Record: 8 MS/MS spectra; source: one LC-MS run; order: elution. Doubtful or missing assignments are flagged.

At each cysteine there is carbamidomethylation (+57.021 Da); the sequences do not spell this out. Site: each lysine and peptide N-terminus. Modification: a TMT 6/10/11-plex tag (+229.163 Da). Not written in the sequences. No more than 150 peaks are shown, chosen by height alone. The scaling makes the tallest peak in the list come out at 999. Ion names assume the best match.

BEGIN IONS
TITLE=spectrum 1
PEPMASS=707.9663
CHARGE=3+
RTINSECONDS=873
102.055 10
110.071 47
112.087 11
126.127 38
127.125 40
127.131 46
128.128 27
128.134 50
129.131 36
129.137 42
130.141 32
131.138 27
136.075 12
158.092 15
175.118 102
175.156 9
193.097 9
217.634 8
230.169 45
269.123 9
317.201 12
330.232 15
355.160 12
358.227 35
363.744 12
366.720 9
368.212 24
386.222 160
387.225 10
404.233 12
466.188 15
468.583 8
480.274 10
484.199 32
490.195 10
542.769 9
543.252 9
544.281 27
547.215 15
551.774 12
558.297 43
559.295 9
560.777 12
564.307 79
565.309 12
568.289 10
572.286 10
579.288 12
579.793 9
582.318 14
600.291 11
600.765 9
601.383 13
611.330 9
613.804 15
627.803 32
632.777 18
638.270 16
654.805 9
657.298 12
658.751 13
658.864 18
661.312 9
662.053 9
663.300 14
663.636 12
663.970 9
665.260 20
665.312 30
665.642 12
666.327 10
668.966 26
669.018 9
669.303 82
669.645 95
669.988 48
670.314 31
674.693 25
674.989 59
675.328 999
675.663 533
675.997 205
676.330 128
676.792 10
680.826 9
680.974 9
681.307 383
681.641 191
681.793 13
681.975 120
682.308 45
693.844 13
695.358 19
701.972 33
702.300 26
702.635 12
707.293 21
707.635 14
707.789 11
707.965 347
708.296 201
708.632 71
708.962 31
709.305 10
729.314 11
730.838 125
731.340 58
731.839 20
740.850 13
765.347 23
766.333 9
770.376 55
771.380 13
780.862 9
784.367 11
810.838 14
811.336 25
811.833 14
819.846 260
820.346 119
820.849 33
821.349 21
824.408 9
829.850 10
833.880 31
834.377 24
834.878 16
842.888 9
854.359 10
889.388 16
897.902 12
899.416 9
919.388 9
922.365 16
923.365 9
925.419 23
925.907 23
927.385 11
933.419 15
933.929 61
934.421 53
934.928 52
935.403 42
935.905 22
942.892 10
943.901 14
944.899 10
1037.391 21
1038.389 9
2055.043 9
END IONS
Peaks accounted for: parent+++ at 707.965, y14++ at 819.846, parent+++ isotope at 708.296, b2-H3PO4 at 386.222, y14++ isotope at 820.346, y1 at 175.118, parent+++ 2nd isotope at 708.632, reporter ion at 128.134, reporter ion at 127.131, whole tag at 230.169, reporter ion at 129.137, reporter ion at 127.125, reporter ion at 126.127, reporter ion at 129.131, y14++ 2nd isotope at 820.849, b2 at 484.199, reporter ion at 130.141, parent+++ 3rd isotope at 708.962, reporter ion at 128.128, reporter ion at 131.138, y14-NH3++ at 811.336, y8 at 1037.391, y14++ 3rd isotope at 821.349, y5 at 665.260, y7 at 922.365, b4 at 638.270, y1-NH3 at 158.092, b2-H2O at 466.188, y14-NH3++ isotope at 811.833, y14-H2O++ at 810.838, b1 at 317.201, Y immonium at 136.075, b9-H3PO4++ at 551.774, b11++ at 729.314, R-NH3 immonium at 112.087, y15-H3PO4++ at 854.359, b13++ at 829.850, E immonium at 102.055, b2-H3PO4 isotope at 387.225, b6 at 766.333, y8 isotope at 1038.389, y7 isotope at 923.365, b13-H3PO4++ at 780.862, b5-H3PO4 at 611.330, b8++ at 543.252, b9++ at 600.765
Proposed sequence: SS[+79.9663]PGAGYRDQESNCER
Estimated probability: 99%
Molecular formula: C78[13C]4H130N26[15N]O35PS
Calculated monoisotopic mass: 2120.8786 Da
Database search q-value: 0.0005
Protein match: Zinc finger homeobox protein 3 (zfhx4, F6NXU9)
Neutral mass: 2120.877 Da

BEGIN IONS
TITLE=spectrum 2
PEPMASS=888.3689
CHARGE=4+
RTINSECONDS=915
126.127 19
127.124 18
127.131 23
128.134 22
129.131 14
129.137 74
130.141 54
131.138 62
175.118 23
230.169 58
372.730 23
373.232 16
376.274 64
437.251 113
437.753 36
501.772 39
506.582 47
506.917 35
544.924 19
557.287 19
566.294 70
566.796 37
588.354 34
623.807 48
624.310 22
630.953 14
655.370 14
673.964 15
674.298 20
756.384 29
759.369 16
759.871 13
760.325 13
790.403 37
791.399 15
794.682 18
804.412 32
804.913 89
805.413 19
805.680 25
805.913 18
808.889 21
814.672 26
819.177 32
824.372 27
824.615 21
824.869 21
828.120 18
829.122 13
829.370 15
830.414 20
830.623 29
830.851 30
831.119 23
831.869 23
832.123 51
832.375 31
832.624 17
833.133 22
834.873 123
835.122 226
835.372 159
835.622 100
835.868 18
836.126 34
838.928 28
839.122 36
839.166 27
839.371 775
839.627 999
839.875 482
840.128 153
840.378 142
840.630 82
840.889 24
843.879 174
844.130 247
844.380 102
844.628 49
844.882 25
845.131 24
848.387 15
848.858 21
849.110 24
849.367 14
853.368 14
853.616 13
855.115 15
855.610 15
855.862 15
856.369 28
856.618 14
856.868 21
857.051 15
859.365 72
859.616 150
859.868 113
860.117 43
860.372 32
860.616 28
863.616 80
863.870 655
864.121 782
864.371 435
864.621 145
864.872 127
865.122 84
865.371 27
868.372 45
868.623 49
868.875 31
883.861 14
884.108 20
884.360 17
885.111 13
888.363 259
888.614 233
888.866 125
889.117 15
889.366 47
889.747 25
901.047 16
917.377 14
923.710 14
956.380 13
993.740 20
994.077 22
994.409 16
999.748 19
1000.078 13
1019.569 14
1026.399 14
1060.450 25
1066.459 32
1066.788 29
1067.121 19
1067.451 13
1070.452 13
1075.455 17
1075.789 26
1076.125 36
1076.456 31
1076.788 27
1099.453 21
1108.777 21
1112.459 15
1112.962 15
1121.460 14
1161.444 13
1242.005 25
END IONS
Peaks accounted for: parent-H3PO4++++ isotope at 864.121, parent-H3PO4++++ at 863.870, parent-H3PO4++++ 2nd isotope at 864.371, parent++++ at 888.363, parent++++ isotope at 888.614, parent-H3PO4++++ 3rd isotope at 864.621, parent++++ 2nd isotope at 888.866, y5++ at 437.251, reporter ion at 129.137, y7++ at 566.294, y1 at 376.274, reporter ion at 131.138, whole tag at 230.169, reporter ion at 130.141, y8++ at 623.807, y10+++ at 506.582, y6++ at 501.772, y7++ isotope at 566.796, y5++ isotope at 437.753, y10+++ isotope at 506.917, y3 at 588.354, y15-NH3++ at 1066.459, y17+++ at 805.680, y4++ at 372.730, reporter ion at 127.131, y8++ isotope at 624.310, reporter ion at 128.134, parent-NH3++++ at 884.108, y14+++ isotope at 674.298, y11+++ at 544.924, reporter ion at 126.127, y7-H2O++ at 557.287, reporter ion at 127.124, parent-NH3++++ isotope at 884.360, y4++ isotope at 373.232, y10++ at 759.369, parent++++ 3rd isotope at 889.117, y14+++ at 673.964, y13+++ at 630.953, parent-H2O++++ at 883.861, reporter ion at 129.131, b4-H3PO4 at 655.370, y10++ isotope at 759.871, b17-H3PO4++ at 1161.444
Proposed sequence: AERS[+79.9663]SS[+79.9663]EHEEEEEDRDDEEERPDK
Estimated probability: 40%
Not ruled out: AERS[+79.9663]S[+79.9663]SEHEEEEEDRDDEEERPDK (prob. 30%); AERSS[+79.9663]S[+79.9663]EHEEEEEDRDDEEERPDK (prob. 30%)
Protein match: peptidylprolyl isomerase (fkbp15b, A0A0R4IUL0)
Neutral mass: 3549.446 Da

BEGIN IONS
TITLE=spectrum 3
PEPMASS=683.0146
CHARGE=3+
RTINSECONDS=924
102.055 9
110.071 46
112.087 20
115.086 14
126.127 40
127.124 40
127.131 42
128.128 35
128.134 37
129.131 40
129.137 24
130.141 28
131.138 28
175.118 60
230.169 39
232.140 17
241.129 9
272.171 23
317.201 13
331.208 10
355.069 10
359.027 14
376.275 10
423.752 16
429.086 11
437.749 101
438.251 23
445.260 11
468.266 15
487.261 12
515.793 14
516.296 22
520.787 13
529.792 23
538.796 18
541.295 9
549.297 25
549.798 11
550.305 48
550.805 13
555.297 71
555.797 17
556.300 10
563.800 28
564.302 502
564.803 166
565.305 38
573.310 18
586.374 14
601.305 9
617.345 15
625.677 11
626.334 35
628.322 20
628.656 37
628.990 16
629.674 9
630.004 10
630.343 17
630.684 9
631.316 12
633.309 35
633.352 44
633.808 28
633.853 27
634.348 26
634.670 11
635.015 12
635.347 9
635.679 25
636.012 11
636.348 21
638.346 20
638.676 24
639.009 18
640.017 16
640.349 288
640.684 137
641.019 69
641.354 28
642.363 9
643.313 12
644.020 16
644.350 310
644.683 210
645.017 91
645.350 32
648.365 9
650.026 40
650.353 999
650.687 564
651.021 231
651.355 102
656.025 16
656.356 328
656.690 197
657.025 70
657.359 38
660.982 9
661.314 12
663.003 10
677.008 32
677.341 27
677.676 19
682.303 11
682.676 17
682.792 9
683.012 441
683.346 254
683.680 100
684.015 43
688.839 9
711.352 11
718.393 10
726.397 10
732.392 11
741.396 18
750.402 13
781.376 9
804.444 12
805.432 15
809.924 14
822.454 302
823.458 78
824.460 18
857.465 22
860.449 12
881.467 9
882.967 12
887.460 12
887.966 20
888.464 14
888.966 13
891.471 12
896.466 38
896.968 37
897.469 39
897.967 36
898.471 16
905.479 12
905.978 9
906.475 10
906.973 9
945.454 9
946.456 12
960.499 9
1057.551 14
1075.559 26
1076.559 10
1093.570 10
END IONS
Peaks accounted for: parent-H3PO4+++ at 650.353, parent-H3PO4+++ isotope at 650.687, b9-H3PO4++ at 564.302, parent+++ at 683.012, y8 at 822.454, parent+++ isotope at 683.346, parent-H3PO4+++ 2nd isotope at 651.021, b9-H3PO4++ isotope at 564.803, parent-H3PO4+++ 3rd isotope at 651.355, b6++ at 437.749, parent+++ 2nd isotope at 683.680, y8 isotope at 823.458, y5 at 555.297, y1 at 175.118, H immonium at 110.071, parent+++ 3rd isotope at 684.015, reporter ion at 127.131, reporter ion at 127.124, reporter ion at 129.131, reporter ion at 126.127, whole tag at 230.169, b9-H3PO4++ 2nd isotope at 565.305, reporter ion at 128.134, reporter ion at 128.128, y6 at 626.334, parent-H2O+++ at 677.008, reporter ion at 131.138, reporter ion at 130.141, parent-H2O+++ isotope at 677.341, y11-H3PO4 at 1075.559, reporter ion at 129.137, b8++ at 529.792, b6++ isotope at 438.251, b6-NH3 at 857.465, b3 at 516.296, R-NH3 immonium at 112.087, b16-H3PO4++ at 887.966, parent-H2O+++ 2nd isotope at 677.676, b13-H3PO4++ at 741.396, y8 2nd isotope at 824.460, y2 at 232.140, y4 at 468.266, y8-NH3 at 805.432, b4 at 617.345, b14-H3PO4++ at 809.924, b16-H3PO4++ isotope at 888.464, b16-H3PO4++ 2nd isotope at 888.966, b1 at 317.201, b8-H2O++ at 520.787, y8-H2O at 804.444, y9-H3PO4 at 891.471, b2 at 445.260, b11++ at 711.352, y11-H3PO4 isotope at 1076.559, y5 isotope at 556.300, y3 at 331.208, b5 at 718.393, b13-H2O++ at 781.376
Proposed sequence: SQATTRPSS[+79.9663]PVASHVGR
Estimated probability: 98%
Molecular formula: C79[13C]4H141N27[15N]O30P
Calculated monoisotopic mass: 2046.0211 Da
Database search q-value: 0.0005
Protein match: Ubiquitin carboxyl-terminal hydrolase BAP1 (bap1, A1L2G3)
Neutral mass: 2046.022 Da

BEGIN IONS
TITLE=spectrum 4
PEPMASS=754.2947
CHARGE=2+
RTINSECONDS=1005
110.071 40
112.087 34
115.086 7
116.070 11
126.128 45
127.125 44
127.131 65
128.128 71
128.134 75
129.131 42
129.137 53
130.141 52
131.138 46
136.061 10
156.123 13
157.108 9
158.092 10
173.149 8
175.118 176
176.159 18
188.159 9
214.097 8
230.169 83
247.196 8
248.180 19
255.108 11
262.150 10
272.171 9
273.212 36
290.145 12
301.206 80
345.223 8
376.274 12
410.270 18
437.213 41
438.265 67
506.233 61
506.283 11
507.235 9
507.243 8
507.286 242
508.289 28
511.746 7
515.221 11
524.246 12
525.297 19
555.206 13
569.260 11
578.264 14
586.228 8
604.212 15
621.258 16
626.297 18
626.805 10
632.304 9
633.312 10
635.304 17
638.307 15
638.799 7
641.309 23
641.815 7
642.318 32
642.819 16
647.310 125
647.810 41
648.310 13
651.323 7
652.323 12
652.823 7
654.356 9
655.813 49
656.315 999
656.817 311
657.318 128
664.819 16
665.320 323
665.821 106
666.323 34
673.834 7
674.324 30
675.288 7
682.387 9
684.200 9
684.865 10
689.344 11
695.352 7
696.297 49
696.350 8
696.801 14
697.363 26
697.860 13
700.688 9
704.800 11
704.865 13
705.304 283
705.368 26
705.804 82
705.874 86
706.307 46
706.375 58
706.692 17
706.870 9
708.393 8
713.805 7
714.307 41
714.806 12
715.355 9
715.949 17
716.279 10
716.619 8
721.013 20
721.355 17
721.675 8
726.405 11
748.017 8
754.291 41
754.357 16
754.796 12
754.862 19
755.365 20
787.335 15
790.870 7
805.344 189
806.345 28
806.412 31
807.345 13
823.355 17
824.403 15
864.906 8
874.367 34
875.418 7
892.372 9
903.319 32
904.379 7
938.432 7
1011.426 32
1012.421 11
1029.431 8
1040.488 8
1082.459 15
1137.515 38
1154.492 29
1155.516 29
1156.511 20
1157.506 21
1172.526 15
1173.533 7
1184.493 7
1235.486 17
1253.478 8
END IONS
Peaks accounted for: parent-H3PO4++ at 705.304, b3-H3PO4 at 507.286, y7-H3PO4 at 805.344, y1 at 175.118, whole tag at 230.169, parent-H3PO4++ isotope at 705.804, b1 at 301.206, reporter ion at 128.134, reporter ion at 128.128, b2 at 438.265, reporter ion at 127.131, y4-H3PO4 at 506.233, reporter ion at 129.137, reporter ion at 130.141, parent-H3PO4++ 2nd isotope at 706.307, reporter ion at 131.138, reporter ion at 126.128, reporter ion at 127.125, reporter ion at 129.131, y3 at 437.213, parent++ at 754.291, H immonium at 110.071, a1 at 273.212, R-NH3 immonium at 112.087, y7 at 903.319, b3-H3PO4 isotope at 508.289, y7-H3PO4 isotope at 806.345, a2 at 410.270, b9-H3PO4 at 1235.486, y5-H3PO4 at 621.258, y4 at 604.212, y9-H3PO4++ at 555.206, y7-H3PO4 2nd isotope at 807.345, parent++ isotope at 754.796, y2 at 290.145, y1-NH3 at 158.092, y1-H2O at 157.108, y4-H3PO4 isotope at 507.235, b6 at 904.379
Proposed sequence: AHS[+79.9663]PSDS[+79.9663]FDR
Estimated probability: 95%
Molecular formula: C54[13C]4H89N16[15N]O26P2
Calculated monoisotopic mass: 1506.5744 Da
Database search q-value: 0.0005
Protein match: Transcription factor HIVEP2a isoform X1 (hivep2a, A0AC58I3W1)
Neutral mass: 1506.575 Da

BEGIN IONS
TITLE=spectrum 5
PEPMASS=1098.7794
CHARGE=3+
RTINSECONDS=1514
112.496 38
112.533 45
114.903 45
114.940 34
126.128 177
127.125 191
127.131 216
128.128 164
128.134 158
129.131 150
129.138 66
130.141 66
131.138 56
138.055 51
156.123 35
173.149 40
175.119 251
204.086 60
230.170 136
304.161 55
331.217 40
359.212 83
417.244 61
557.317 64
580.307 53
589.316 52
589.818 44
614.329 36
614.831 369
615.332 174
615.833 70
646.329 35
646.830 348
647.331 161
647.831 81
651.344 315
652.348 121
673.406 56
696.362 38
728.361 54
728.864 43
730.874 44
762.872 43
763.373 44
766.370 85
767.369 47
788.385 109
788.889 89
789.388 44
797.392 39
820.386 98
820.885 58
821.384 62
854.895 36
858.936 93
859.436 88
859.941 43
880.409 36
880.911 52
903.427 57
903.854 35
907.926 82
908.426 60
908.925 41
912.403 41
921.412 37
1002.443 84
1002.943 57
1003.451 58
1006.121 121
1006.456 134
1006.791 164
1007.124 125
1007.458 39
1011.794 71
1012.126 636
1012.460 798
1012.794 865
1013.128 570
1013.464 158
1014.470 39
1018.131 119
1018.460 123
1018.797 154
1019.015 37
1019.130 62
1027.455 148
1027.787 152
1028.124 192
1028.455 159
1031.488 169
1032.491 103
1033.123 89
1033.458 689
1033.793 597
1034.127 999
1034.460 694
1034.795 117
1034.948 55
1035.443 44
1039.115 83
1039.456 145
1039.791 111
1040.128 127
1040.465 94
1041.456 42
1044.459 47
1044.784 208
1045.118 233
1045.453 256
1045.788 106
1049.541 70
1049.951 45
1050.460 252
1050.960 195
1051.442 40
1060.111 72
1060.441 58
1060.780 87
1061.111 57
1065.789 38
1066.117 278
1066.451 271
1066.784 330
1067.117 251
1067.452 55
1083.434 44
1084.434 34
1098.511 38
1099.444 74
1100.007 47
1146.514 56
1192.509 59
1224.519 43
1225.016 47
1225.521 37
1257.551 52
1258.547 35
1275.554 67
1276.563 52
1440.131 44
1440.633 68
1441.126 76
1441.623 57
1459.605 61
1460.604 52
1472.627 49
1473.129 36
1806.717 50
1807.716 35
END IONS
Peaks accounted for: b8++ at 646.830, parent-H3PO4+++ 2nd isotope at 1066.784, y5 at 651.344, parent-H3PO4+++ at 1066.117, parent-H3PO4+++ isotope at 1066.451, parent-H3PO4+++ 3rd isotope at 1067.117, y1 at 175.119, reporter ion at 127.131, reporter ion at 127.125, reporter ion at 126.128, y8 at 1031.488, reporter ion at 128.128, b8++ isotope at 647.331, reporter ion at 128.134, reporter ion at 129.131, whole tag at 230.170, y5 isotope at 652.348, y8 isotope at 1032.491, b11-H3PO4++ at 820.386, y6 at 766.370, b1 at 359.212, b8++ 2nd isotope at 647.831, y10 at 1275.554, reporter ion at 130.141, reporter ion at 129.138, b11-H3PO4++ 2nd isotope at 821.384, y12-H3PO4 at 1459.605, y3 at 417.244, b11-H3PO4++ isotope at 820.885, y7 at 903.427, reporter ion at 131.138, y9 at 1146.514, y2 at 304.161, b9++ at 728.361, y4 at 580.307, y10-H2O at 1257.551, y12-H3PO4 isotope at 1460.604, b7++ at 589.316, y10 isotope at 1276.563, y6 isotope at 767.369, b7++ isotope at 589.818, b10-H3PO4++ isotope at 763.373, b15-H3PO4++ at 1083.434, b10-H3PO4++ at 762.872, b9++ isotope at 728.864, a1 at 331.217, y10-H2O isotope at 1258.547
Proposed sequence: EGM[+15.9949]KGAEDYS[+79.9663]DS[+79.9663]DEDQHDAYLER
Estimated probability: 99%
Molecular formula: C124[13C]8H200N32[15N]2O58P2S
Calculated monoisotopic mass: 3293.3151 Da
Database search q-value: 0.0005
Protein match: FACT complex subunit SSRP1 (ssrp1a, F1QEB4)
Neutral mass: 3293.316 Da

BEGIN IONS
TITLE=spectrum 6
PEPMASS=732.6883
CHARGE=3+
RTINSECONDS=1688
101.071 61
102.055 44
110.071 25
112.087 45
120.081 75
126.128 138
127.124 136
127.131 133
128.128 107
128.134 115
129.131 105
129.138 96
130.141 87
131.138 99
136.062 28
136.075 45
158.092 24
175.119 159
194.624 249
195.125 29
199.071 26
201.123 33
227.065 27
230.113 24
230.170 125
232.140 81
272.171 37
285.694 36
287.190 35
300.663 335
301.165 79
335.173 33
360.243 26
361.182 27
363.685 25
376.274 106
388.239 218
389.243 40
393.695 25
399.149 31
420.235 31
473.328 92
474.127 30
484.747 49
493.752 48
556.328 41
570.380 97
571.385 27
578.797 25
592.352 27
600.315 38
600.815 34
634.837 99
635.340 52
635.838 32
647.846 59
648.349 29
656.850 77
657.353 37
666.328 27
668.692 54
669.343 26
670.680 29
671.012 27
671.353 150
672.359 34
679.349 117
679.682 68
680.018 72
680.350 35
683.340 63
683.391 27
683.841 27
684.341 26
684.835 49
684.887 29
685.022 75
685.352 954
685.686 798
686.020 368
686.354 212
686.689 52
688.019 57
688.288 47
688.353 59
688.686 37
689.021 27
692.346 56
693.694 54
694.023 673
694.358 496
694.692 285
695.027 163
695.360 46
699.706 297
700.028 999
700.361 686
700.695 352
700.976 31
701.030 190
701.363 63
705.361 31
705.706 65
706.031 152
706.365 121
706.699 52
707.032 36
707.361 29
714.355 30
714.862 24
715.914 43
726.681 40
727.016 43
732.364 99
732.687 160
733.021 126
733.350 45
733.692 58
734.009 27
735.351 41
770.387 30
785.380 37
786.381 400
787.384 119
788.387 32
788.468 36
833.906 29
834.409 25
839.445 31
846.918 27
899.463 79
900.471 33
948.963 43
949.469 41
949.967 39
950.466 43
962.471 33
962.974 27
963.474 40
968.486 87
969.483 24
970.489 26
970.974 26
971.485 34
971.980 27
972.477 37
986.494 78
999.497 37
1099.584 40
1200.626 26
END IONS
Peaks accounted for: parent-H3PO4+++ at 700.028, parent-H3PO4+++ isotope at 700.361, b6 at 786.381, parent-H3PO4+++ 2nd isotope at 700.695, y5++ at 300.663, y3++ at 194.624, b2 at 388.239, parent-H3PO4+++ 3rd isotope at 701.030, parent+++ at 732.687, y1 at 175.119, b5 at 671.353, reporter ion at 126.128, reporter ion at 127.124, reporter ion at 127.131, parent+++ isotope at 733.021, whole tag at 230.170, b6 isotope at 787.384, reporter ion at 128.134, reporter ion at 128.128, reporter ion at 129.131, reporter ion at 131.138, reporter ion at 129.138, b8-H2O at 968.486, reporter ion at 130.141, y2 at 232.140, y5++ isotope at 301.165, b7 at 899.463, b8 at 986.494, y12-H3PO4++ at 656.850, Q immonium at 101.071, R-NH3 immonium at 112.087, parent+++ 2nd isotope at 733.350, parent-H2O+++ isotope at 727.016, b4 at 556.328, b9 at 1099.584, b2 isotope at 389.243, parent-H2O+++ at 726.681, y5 at 600.315, y12-H3PO4++ isotope at 657.353, y9-H3PO4 at 999.497, b1 at 287.190, b5 isotope at 672.359, y6-H3PO4++ at 335.173, internal-IS at 201.123, b7 isotope at 900.471, b6 2nd isotope at 788.387, internal-PADD at 399.149, y7-H3PO4 at 770.387, y3++ isotope at 195.125, b8-H2O 2nd isotope at 970.489, a2 at 360.243, b10 at 1200.626, y6-H3PO4 at 669.343, y1-NH3 at 158.092, internal-TQ at 230.113, b8-H2O isotope at 969.483
Proposed sequence: GTPADDISLTQTS[+79.9663]PDRGR
Estimated probability: 98%
Molecular formula: C84[13C]4H148N26[15N]O36P
Calculated monoisotopic mass: 2195.0422 Da
Protein match: Uncharacterized protein srcap isoform X1 (srcap, A0AC58GY09)
Neutral mass: 2195.043 Da

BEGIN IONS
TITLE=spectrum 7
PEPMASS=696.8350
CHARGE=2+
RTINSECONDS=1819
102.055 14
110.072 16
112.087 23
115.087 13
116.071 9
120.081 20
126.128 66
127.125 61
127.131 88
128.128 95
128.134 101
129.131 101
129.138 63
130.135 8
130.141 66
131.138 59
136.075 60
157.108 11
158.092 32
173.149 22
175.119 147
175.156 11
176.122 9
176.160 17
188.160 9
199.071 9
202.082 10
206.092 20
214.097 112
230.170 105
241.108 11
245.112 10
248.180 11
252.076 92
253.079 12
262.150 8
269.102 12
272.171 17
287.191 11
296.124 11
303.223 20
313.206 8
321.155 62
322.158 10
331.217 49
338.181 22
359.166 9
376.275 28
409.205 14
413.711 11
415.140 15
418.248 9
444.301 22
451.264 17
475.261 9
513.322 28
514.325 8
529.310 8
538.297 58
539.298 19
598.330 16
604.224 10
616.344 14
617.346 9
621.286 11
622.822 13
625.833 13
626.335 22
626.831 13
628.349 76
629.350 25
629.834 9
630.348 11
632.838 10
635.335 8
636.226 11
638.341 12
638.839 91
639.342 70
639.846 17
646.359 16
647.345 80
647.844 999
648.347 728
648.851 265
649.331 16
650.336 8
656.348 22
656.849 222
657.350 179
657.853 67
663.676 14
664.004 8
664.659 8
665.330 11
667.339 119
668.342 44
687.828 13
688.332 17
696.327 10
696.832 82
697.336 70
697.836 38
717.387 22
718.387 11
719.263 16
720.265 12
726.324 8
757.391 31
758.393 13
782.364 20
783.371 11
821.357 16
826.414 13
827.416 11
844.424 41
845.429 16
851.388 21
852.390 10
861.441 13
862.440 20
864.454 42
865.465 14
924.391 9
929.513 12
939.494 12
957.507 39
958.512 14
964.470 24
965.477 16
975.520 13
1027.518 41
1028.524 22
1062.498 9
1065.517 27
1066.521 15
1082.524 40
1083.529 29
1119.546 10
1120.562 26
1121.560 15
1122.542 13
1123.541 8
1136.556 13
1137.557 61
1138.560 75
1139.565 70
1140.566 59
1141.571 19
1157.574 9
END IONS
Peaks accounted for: parent-H3PO4++ at 647.844, parent-H3PO4++ isotope at 648.347, parent-H3PO4++ 2nd isotope at 648.851, y1 at 175.119, y5 at 667.339, whole tag at 230.170, reporter ion at 128.134, reporter ion at 129.131, reporter ion at 128.128, reporter ion at 127.131, parent++ at 696.832, b4-H3PO4 at 628.349, parent++ isotope at 697.336, reporter ion at 126.128, reporter ion at 130.141, reporter ion at 129.138, y2-NH3 at 321.155, reporter ion at 127.125, Y immonium at 136.075, reporter ion at 131.138, y4 at 538.297, b1 at 331.217, y5 isotope at 668.342, b6-H3PO4 at 844.424, b7-H3PO4 at 957.507, parent++ 2nd isotope at 697.836, y1-NH3 at 158.092, b5-H3PO4 at 757.391, b3-H3PO4 at 513.322, b8-H3PO4 at 1120.562, b4-H3PO4 isotope at 629.350, y8-H3PO4 at 964.470, R-NH3 immonium at 112.087, y2 at 338.181, b2 at 444.301, y7-H3PO4 at 851.388, y6 at 782.364, a1 at 303.223, y4 isotope at 539.298, parent-H2O++ isotope at 688.332, y3 at 451.264, y8-H3PO4 isotope at 965.477, y5-H2O at 649.331, b6-H3PO4 isotope at 845.429, b8-H3PO4 isotope at 1121.560, E immonium at 102.055, b7-H3PO4 isotope at 958.512, parent-H2O++ at 687.828, b5-H3PO4 isotope at 758.393, y1-H2O at 157.108, b4-H3PO4 2nd isotope at 630.348, y6 isotope at 783.371, y7-H3PO4 isotope at 852.390, y2-NH3 isotope at 322.158, y1 isotope at 176.122, b6-H2O at 924.391, b4 at 726.324, y5-H2O isotope at 650.336, reporter ion at 130.135, b3-H3PO4 isotope at 514.325
Proposed sequence: TLS[+79.9663]DESIYR
Estimated probability: 99%
Molecular formula: C54[13C]4H95N13[15N]O23P
Calculated monoisotopic mass: 1391.6537 Da
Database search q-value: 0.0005
Protein match: Signal-induced proliferation-associated 1-like 1 (sipa1l1, Q5TYS4)
Neutral mass: 1391.655 Da

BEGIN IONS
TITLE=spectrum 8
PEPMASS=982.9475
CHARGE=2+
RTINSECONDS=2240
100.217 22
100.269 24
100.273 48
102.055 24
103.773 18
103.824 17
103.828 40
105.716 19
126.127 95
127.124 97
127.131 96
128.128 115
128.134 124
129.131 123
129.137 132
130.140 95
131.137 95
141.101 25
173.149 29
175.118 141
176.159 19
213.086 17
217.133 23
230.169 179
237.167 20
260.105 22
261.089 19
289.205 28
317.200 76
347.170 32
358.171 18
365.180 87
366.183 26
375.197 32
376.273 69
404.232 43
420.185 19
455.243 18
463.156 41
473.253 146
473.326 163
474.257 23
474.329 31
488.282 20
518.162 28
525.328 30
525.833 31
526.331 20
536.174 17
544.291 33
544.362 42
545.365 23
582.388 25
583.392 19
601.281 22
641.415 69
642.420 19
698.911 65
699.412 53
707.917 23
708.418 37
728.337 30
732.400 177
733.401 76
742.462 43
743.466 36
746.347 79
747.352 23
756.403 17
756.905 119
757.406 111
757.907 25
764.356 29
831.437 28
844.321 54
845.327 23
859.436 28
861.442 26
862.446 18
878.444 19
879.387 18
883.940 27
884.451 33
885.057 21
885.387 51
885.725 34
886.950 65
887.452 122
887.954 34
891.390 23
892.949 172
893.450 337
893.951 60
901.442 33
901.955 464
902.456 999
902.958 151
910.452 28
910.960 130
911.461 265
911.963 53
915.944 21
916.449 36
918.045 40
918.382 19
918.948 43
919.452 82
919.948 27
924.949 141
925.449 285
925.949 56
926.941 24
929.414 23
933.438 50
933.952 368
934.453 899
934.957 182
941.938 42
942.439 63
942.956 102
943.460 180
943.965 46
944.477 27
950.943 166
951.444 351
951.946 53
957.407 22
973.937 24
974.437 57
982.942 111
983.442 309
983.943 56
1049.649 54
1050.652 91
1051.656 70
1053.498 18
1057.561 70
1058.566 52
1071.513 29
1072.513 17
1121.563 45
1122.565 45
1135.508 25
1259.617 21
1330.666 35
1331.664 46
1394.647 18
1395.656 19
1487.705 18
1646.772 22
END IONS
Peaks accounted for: parent-H3PO4++ at 933.952, parent-CH4SO++ isotope at 951.444, whole tag at 230.169, y6 at 732.400, parent-CH4SO++ at 950.943, b3-H3PO4 at 473.253, y1 at 175.118, reporter ion at 129.137, reporter ion at 128.134, reporter ion at 129.131, reporter ion at 128.128, parent++ at 982.942, reporter ion at 127.124, reporter ion at 127.131, reporter ion at 130.140, reporter ion at 126.127, reporter ion at 131.137, b6-H3PO4 at 746.347, b1 at 317.200, y6 isotope at 733.401, y9-CH4SO at 1057.561, parent-NH3++ at 974.437, b6 at 844.321, parent-CH4SO++ 2nd isotope at 951.946, y9-CH4SO isotope at 1058.566, y9 isotope at 1122.565, y9 at 1121.563, b2 at 404.232, b4-H3PO4 at 544.291, y3 at 375.197, a1 at 289.205, b7-H3PO4 at 859.436, y8-CH4SO at 944.477, y7 at 861.442, b9-H3PO4 at 1135.508, E immonium at 102.055, parent-H2O++ at 973.937, b3-H3PO4 isotope at 474.257, b6 isotope at 845.327, a7 at 929.414, b6-H3PO4 isotope at 747.352, b7 at 957.407, y11-CH4SO at 1259.617, y4 at 488.282, y12 isotope at 1395.656, y7 isotope at 862.446, y12 at 1394.647, y3-NH3 at 358.171
Proposed sequence: SSS[+79.9663]ASDIM[+15.9949]EPFIAER
Estimated probability: 90%
Not ruled out: SSSAS[+79.9663]DIM[+15.9949]EPFIAER (prob. 10%)
Molecular formula: C77[13C]4H131N19[15N]O32PS
Calculated monoisotopic mass: 1963.8801 Da
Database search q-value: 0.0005
Protein match: Ral GTPase-activating protein subunit alpha-1 isoform X1 (ralgapa1, A0AC58HQV3)
Neutral mass: 1963.880 Da

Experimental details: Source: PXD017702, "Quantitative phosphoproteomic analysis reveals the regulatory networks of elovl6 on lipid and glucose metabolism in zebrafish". Sample species: Danio rerio. The study asks how loss of the fatty acid elongase elovl6 rewires lipid and glucose metabolism in zebrafish liver. Livers of wild-type and elovl6 knockout fish (three fish pooled per sample, three samples per genotype) were analysed by transcriptomics, TMT proteomics and TMT phosphoproteomics. These runs are high-pH fractions of one TMT-labelled, phosphopeptide-enriched pool holding both genotypes. Experimental condition: material: liver; extract: IMAC phosphopeptide enrichment; tmt mix: wild type and elovl6 knockout livers. Peptides were generated by digestion with trypsin. The instrument was Q Exactive Plus, and the fragmentation method was HCD.